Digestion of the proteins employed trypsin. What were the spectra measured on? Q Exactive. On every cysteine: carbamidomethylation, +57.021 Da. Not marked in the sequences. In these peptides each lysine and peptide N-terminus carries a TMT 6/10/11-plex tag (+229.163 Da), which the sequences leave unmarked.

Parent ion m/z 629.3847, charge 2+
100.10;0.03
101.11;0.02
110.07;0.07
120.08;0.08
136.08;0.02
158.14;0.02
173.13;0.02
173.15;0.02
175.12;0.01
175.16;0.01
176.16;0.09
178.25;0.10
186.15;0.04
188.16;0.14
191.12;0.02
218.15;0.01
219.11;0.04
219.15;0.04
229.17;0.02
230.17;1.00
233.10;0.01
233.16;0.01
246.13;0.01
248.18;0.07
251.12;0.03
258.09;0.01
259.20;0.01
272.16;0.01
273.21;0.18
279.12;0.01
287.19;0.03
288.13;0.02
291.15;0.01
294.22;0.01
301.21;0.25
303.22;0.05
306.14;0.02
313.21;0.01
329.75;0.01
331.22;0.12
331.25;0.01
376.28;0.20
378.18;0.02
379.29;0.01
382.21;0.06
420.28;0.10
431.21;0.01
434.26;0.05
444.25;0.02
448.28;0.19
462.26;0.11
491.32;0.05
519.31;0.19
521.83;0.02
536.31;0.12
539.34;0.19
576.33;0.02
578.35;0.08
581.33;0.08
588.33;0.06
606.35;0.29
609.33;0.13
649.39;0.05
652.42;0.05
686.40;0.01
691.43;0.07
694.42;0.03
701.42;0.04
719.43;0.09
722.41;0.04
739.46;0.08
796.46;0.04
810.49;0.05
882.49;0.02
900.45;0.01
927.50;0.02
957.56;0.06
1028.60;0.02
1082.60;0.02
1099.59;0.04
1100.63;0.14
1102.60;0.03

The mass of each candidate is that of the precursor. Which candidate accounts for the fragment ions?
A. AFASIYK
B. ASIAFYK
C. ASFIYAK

Candidate A: AFASIYK. b and y ions matched to peaks: 12 for A, 7 for B and 4 for C.

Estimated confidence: 0.99
Annotation: 120.08 = Imm-F; 136.08 = Imm-Y; 230.17 = intact tag; 272.16 = internal ASI; 273.21 = a1; 288.13 = internal FAS-H2O; 301.21 = b1; 306.14 = internal FAS; 376.28 = y1; 420.28 = a2; 448.28 = b2; 491.32 = a3; 519.31 = b3; 539.34 = y2; 578.35 = a4; 588.33 = b4-H2O; 606.35 = b4; 652.42 = y3; 691.43 = a5; 701.42 = b5-H2O; 719.43 = b5; 739.46 = y4; 810.49 = y5; 882.49 = b6; 957.56 = y6